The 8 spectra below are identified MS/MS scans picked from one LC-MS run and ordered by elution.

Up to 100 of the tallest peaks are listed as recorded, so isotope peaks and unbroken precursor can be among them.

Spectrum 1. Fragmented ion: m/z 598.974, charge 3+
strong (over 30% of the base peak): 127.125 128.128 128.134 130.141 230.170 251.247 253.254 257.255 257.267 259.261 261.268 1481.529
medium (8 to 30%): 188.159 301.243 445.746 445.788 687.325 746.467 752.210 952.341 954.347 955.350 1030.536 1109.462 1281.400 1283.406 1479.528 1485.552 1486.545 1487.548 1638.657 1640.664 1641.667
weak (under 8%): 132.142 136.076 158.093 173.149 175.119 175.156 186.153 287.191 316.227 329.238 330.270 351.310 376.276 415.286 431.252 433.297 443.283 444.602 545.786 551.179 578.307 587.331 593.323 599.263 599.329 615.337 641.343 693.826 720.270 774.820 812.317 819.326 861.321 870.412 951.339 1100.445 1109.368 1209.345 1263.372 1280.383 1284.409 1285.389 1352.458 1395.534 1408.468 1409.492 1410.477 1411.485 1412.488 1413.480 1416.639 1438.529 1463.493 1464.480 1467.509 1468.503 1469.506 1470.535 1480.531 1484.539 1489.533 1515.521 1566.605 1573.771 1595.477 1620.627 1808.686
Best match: (+229.16)-VNM(+15.99)DNDDDK(+229.16)VR
Probability correct: 0.90
Fragment matches:
  128.128 tag reporter
  130.141 tag reporter
  230.170 cleaved tag
  128.134 tag reporter
  127.125 tag reporter
  687.325 b4-H2O
  301.243 a1
  746.467 y4
  175.119 y1
  415.286 a2
  545.786 y7++
  329.238 b1
  431.252 y5++
  443.283 b2
  316.227 y3++
  641.343 b4-CH4SO
  870.412 b6-CH4SO
  158.093 y1-NH3

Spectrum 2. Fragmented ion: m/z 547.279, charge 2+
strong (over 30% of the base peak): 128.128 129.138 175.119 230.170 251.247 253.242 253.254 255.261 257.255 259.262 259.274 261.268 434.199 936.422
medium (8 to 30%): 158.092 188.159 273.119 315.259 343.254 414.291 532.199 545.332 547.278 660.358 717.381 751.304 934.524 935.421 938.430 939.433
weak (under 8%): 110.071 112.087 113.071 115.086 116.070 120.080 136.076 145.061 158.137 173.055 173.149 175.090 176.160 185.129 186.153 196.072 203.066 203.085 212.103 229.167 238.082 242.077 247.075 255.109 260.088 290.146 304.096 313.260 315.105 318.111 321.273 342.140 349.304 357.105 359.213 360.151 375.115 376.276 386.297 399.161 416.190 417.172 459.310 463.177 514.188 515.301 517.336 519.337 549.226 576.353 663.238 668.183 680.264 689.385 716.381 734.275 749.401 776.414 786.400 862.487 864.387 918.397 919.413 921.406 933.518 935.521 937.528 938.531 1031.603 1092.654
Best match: (+229.16)-IAMDGSDR
Probability correct: 0.99
Fragment matches:
  230.170 cleaved tag
  434.199 y4
  175.119 y1
  129.138 tag reporter
  128.128 tag reporter
  660.358 b4
  315.259 a1
  414.291 b2
  751.304 y7
  343.254 b1
  158.092 y1-NH3
  545.332 b3
  273.119 y2-NH3
  717.381 b5
  547.278 precursor++
  532.199 y5-NH3
  417.172 y4-NH3
  112.087 immonium R-NH3
  360.151 y3-NH3
  242.077 internal DGS-H2O
  318.111 internal AMD
  680.264 y6
  549.226 y5
  416.190 y4-H2O
  260.088 internal DGS
  517.336 a3
  663.238 y6-NH3
  290.146 y2
  375.115 internal DGSD
  734.275 y7-NH3
  386.297 a2
  304.096 internal MDG
  689.385 a5
  786.400 b6-H2O

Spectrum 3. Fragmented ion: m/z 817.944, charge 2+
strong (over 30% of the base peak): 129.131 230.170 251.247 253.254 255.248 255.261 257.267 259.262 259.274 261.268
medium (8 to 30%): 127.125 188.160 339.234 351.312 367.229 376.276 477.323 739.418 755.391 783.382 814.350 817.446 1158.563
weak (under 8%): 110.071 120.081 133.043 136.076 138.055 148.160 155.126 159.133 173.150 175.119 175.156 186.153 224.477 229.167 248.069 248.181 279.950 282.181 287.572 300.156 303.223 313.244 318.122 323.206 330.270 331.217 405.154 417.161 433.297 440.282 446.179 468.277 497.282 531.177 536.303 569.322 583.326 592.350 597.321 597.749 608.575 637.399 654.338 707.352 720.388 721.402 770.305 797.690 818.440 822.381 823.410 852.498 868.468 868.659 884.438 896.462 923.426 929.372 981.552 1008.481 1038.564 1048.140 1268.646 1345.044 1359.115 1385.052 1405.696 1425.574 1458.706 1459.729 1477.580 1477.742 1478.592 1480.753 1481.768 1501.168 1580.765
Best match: (+229.16)-HTEGEIFDTK(+229.16)
Probability correct: 0.99
Fragment matches:
  230.170 cleaved tag
  129.131 tag reporter
  477.323 y2
  127.125 tag reporter
  367.229 b1
  783.382 b5
  339.234 a1
  755.391 a5
  376.276 y1
  1158.563 b8
  739.418 y4
  896.462 b6
  592.350 y3
  597.321 b3
  110.071 immonium H
  1268.646 y9
  468.277 b2
  852.498 y5
  120.081 immonium F
  654.338 b4
  868.468 a6
  1038.564 y7
  440.282 a2
  569.322 a3
  981.552 y6
  721.402 y4-H2O

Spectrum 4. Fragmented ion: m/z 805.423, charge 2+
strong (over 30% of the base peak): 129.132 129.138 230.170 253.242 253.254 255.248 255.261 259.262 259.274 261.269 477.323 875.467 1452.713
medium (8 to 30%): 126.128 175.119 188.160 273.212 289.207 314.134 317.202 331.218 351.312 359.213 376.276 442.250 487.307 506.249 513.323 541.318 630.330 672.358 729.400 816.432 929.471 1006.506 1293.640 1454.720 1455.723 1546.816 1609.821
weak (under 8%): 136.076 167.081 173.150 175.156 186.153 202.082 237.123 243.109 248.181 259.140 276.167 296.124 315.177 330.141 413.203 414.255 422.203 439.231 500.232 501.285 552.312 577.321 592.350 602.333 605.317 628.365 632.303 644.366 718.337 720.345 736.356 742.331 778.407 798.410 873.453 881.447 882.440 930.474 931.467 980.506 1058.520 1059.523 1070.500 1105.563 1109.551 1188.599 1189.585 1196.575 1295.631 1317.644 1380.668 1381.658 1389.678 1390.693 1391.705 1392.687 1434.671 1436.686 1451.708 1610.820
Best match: (+229.16)-SPSEVSNQIYTR
Probability correct: 0.90
Fragment matches:
  230.170 cleaved tag
  129.138 tag reporter
  129.132 tag reporter
  126.128 tag reporter
  1293.640 y11
  630.330 b4
  289.207 a1
  317.202 b1
  175.119 y1
  729.400 b5
  816.432 b6
  414.255 b2
  136.076 immonium Y
  259.140 y2-NH3
  602.333 a4
  881.447 y7
  422.203 y3-NH3
  439.231 y3
  1058.520 b8
  1196.575 y10
  276.167 y2
  552.312 y4
  798.410 b6-H2O
  980.506 y8
  501.285 b3
  1109.551 y9
  1317.644 b10-NH3
  1059.523 b8 M+1

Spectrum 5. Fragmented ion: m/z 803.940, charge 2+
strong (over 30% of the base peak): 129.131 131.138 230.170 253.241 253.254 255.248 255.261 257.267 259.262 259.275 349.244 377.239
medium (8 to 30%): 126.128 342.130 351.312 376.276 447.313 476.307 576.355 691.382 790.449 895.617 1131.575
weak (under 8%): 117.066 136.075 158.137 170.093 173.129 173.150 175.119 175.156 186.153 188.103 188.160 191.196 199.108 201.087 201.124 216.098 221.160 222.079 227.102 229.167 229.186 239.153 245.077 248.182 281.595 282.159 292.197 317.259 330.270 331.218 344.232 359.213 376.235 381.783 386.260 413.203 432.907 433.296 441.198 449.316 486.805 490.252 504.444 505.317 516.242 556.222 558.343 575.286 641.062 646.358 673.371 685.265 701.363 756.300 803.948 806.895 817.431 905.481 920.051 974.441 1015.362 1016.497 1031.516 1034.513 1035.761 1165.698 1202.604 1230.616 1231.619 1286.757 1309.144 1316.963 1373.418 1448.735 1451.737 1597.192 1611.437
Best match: (+229.16)-FVPEDVDEAK(+229.16)
Probability correct: 0.99
Fragment matches:
  230.170 cleaved tag
  377.239 b1
  131.138 tag reporter
  129.131 tag reporter
  349.244 a1
  476.307 b2
  1131.575 y8
  126.128 tag reporter
  342.130 internal PED
  376.276 y1
  576.355 y3
  447.313 y2
  691.382 y4
  790.449 y5
  817.431 b5
  556.222 internal PEDVD
  1034.513 y7
  905.481 y6
  441.198 internal VPED
  1031.516 b7
  685.265 internal PEDVDE
  558.343 y3-H2O
  673.371 y4-H2O

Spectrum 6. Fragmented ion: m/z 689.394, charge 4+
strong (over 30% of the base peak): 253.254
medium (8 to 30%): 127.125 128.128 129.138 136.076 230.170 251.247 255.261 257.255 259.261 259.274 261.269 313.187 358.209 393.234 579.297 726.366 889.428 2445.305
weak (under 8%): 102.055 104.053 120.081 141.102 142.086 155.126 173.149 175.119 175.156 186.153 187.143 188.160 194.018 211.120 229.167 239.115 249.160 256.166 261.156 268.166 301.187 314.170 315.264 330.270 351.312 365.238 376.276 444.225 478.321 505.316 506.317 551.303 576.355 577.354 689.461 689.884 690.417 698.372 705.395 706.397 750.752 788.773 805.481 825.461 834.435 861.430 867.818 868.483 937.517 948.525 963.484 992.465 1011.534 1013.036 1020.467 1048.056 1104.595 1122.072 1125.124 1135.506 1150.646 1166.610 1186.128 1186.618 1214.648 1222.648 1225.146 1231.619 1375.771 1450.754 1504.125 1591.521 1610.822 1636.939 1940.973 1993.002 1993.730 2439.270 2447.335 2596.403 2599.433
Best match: (+229.16)-YIAEIEK(+229.16)EK(+229.16)EEEAEK(+229.16)
Probability correct: 0.90
Fragment matches:
  230.170 cleaved tag
  129.138 tag reporter
  128.128 tag reporter
  393.234 b1
  136.076 immonium Y
  127.125 tag reporter
  376.276 y1
  706.397 b4
  576.355 y3
  365.238 a1
  506.317 b2
  948.525 b6
  577.354 y3 M+1
  963.484 y6
  705.395 y4
  505.316 y2
  478.321 a2
  102.055 immonium E
  834.435 y5
  750.752 b13+++
  1125.124 y13++

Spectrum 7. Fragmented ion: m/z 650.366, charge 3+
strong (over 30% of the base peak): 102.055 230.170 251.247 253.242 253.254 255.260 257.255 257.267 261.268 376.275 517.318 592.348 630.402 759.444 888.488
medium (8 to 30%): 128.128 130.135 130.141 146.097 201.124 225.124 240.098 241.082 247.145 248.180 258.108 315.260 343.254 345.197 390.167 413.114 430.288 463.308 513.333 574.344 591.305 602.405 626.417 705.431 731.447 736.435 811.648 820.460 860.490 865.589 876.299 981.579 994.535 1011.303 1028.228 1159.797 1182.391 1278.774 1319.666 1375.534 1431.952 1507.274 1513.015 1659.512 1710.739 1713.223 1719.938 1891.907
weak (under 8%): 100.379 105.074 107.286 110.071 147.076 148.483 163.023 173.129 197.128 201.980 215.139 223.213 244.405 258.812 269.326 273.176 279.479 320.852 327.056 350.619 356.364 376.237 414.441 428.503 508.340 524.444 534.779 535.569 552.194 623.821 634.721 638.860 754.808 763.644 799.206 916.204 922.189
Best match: (+229.16)-ISSLEEQLDIESK(+229.16)
Probability correct: 0.99
Fragment matches:
  759.444 b5
  230.170 cleaved tag
  630.402 b4
  592.348 y3
  517.318 b3
  888.488 b6
  376.275 y1
  102.055 immonium E
  130.141 tag reporter
  130.135 tag reporter
  463.308 y2
  128.128 tag reporter
  602.405 a4
  731.447 a5
  705.431 y4
  343.254 b1
  430.288 b2
  820.460 y5
  315.260 a1
  860.490 a6
  574.344 y3-H2O

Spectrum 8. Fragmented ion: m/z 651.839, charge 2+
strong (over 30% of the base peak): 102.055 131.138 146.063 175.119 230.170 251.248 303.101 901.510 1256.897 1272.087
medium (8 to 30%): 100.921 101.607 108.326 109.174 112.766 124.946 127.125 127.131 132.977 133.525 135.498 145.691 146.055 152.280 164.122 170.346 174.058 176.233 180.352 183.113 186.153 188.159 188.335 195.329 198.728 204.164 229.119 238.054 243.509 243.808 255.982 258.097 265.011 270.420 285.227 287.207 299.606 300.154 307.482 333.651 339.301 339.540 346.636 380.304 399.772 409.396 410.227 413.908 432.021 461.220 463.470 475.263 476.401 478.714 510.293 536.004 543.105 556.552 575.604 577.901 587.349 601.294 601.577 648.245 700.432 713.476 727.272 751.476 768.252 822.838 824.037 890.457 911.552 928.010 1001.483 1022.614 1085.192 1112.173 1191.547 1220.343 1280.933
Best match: (+42.01)-MEVNSIVEALR
Probability correct: 0.90
Fragment matches:
  102.055 immonium E
  901.510 y8
  303.101 b2
  146.063 a1
  175.119 y1
  131.138 tag reporter
  587.349 y5
  700.432 y6
  174.058 b1
  127.125 tag reporter
  127.131 tag reporter

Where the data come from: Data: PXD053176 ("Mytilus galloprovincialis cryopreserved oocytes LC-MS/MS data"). The biological source of the sample is Mytilus galloprovincialis. Protein extraction, acetone precipitation, TCEP reduction, iodoacetamide alkylation, trypsin digestion, TMT10plex labelling, multiplexing and pre-fractionation into 8 fractions; LC-ESI-MS/MS on an LTQ Orbitrap Elite. Conditions of this sample: material: oocytes; multiplexed conditions: seawater control, DMSO 1.5 M, ethylene glycol 1.5 M, each cryoprotectant with flash freezing or monitored slow freezing; fraction: 3. Proteolysis: trypsin. For these measurements the instrument was LTQ Orbitrap Elite.